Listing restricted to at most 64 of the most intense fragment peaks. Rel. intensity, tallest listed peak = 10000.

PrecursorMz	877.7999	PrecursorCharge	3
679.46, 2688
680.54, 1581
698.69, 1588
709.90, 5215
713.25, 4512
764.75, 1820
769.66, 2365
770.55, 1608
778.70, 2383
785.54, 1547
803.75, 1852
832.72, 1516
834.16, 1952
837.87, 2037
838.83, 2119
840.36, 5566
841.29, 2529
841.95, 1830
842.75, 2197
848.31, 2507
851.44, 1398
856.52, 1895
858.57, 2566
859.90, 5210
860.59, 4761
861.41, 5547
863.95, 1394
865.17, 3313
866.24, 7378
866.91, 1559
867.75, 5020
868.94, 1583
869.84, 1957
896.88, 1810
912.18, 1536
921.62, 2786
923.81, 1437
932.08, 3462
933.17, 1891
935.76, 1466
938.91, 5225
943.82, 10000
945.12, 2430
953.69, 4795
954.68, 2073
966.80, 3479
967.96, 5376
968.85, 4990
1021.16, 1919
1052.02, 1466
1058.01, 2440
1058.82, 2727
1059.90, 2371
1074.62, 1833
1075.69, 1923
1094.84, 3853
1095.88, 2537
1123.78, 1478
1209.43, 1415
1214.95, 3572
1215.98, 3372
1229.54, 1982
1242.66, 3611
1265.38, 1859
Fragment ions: 679.46 = y5; 713.25 = b17²⁺; 769.66 = b10 or b18²⁺; 778.70 = y6; 840.36 = y15²⁺; 896.88 = y16²⁺; 932.08 = y17²⁺; 935.76 = b12-H2O; 953.69 = b12; 954.68 = b12 iso1; 966.80 = y8; 967.96 = y18²⁺; 1058.82 = b23²⁺; 1094.84 = y9; 1095.88 = y9 iso1; 1214.95 = b15; 1215.98 = b15 iso1; 1229.54 = b26²⁺
Possible peptides:
- AVGGGGLDAAALGGM(+15.99)PLLQSTVYEVLR (confidence 90%)
Modifications: oxidation on M15; Chemical formula: C115H191N31O37S; Theoretical neutral mass: 2630.3738 Da; Explained intensity: 32%; Bonds covered: 12 of 26; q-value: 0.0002; From protein: etheroleic acid synthase (CYP74K3, D8S631); Species: Selaginella moellendorffii; Residues the ladder does not order: A1-A9, G13-M15, P16-L17, S20-T21, E24-L26

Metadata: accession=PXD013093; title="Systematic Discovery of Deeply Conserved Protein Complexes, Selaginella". Sampled organism(s): Selaginella moellendorffii. The sample: run type: fraction series; material: green tissue; extract: native protein extract, size exclusion chromatography; fraction: SEC fraction 05. The protease used was trypsin. The instrument in this experiment was Orbitrap Fusion Lumos. MS2 resolution: low (0.5 m/z tolerance).